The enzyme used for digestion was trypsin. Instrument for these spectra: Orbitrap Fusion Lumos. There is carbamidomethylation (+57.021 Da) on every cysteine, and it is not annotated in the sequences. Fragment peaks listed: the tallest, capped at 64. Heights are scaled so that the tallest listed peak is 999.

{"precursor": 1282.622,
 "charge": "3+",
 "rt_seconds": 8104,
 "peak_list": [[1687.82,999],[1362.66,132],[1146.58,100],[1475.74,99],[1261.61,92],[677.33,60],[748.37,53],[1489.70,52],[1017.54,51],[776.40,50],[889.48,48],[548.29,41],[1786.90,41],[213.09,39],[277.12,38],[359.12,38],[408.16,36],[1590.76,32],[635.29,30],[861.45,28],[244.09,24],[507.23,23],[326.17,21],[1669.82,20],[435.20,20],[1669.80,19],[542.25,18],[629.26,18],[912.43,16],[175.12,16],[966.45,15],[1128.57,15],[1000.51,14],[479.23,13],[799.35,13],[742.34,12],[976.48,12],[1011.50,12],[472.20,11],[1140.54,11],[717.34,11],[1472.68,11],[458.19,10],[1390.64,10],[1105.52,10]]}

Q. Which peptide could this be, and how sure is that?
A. FEMVQILDENGNVVNEDLVPDLTDEQLVELMER
Assignment confidence: 0.99
Competing matches: none

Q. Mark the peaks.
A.
ion	m/z
y1	175.12
internal-PD	213.09
internal-EN	244.09
b2	277.12
internal-PDL	326.17
internal-DEN	359.12
b3	408.16
y3	435.20
internal-VNED	458.19
internal-LDEN	472.20
a4	479.23
b4	507.23
internal-PDLTD	542.25
y4	548.29
b5	635.29
y5	677.33
b6	748.37
y6	776.40
b7	861.45
y7	889.48
b8	976.48
y8-17	1000.51
y8	1017.54
b9	1105.52
y9-18	1128.57
y9	1146.58
y10	1261.61
y11	1362.66
b12	1390.64
b13-17	1472.68
y12	1475.74
b13	1489.70
y13	1590.76
y14-18	1669.82
y14	1687.82
y15	1786.90

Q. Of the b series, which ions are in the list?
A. b2, b3, b4, b5, b6, b7, b8, b9, b12 and b13.

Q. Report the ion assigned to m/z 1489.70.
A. The ion b13 gives the peak at m/z 1489.70; it corresponds to the first 13 residues (FEMVQILDENGNV), charge 1+.

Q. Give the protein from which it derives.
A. Pyruvate dehydrogenase E1 component subunit alpha (pdhA, P60089), residues 22 to 54.

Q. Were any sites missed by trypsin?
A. No site was missed.